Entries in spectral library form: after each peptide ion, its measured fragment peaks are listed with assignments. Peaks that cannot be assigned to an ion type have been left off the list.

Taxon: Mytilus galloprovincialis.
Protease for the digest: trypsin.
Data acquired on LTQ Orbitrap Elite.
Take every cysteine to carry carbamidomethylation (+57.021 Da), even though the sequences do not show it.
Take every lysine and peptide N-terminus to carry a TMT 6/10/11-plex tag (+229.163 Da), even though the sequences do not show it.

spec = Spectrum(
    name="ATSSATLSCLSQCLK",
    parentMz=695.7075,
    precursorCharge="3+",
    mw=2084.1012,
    masses=[133.043, 201.123, 230.170, 301.207, 376.276, 489.287, 489.359, 576.317, 647.356, 649.390, 720.409, 730.392, 748.403, 760.419, 777.448, 843.472, 847.449, 861.491, 864.480, 930.507, 948.522],
    heights=[13, 5, 59, 6, 46, 8, 36, 12, 42, 55, 8, 29, 100, 8, 13, 9, 5, 23, 46, 10, 30],
    label=["immonium C(cam)", "int. LS", "whole tag", "b1", "y1", "b3", "y2", "b4", "b5", "y3", "a6", "b6-H2O", "b6", "y4-NH3", "y4", "b7-H2O", "y5-NH3", "b7", "y5", "b8-H2O", "b8"]
)
Certainty: 99%